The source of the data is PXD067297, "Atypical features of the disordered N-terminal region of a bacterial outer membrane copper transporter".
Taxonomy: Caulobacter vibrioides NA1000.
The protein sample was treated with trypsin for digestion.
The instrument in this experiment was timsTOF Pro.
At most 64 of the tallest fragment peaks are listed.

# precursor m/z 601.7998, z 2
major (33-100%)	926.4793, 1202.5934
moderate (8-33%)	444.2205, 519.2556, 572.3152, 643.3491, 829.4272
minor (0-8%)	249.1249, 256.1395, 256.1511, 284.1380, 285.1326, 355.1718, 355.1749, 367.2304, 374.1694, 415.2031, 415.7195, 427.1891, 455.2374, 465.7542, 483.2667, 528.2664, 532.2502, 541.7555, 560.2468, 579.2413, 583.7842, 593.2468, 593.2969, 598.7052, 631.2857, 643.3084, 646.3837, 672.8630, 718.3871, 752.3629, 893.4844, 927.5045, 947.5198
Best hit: FEPWAKPGDR
Confidence: 0.99
Modified residues: none
Theoretical neutral mass: 1201.5880 Da
Backbone bonds with an ion: 6 of 9
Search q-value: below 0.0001
Termini: one end was not made by the enzyme
Residues the ladder does not order: P7-R10
Ions assigned: 926.48 = y8, 1202.59 = precursor, 444.22 = y4, 643.35 = y6, 572.32 = y5, 829.43 = y7, 519.26 = y9-H2O++, 249.12 = a2, 528.27 = y9++, 284.14 = internal PW, 631.29 = b5, 560.25 = b4, 532.25 = a4, 355.17 = internal PWA, 483.27 = internal PWAK, 374.17 = b3, 427.19 = y4-NH3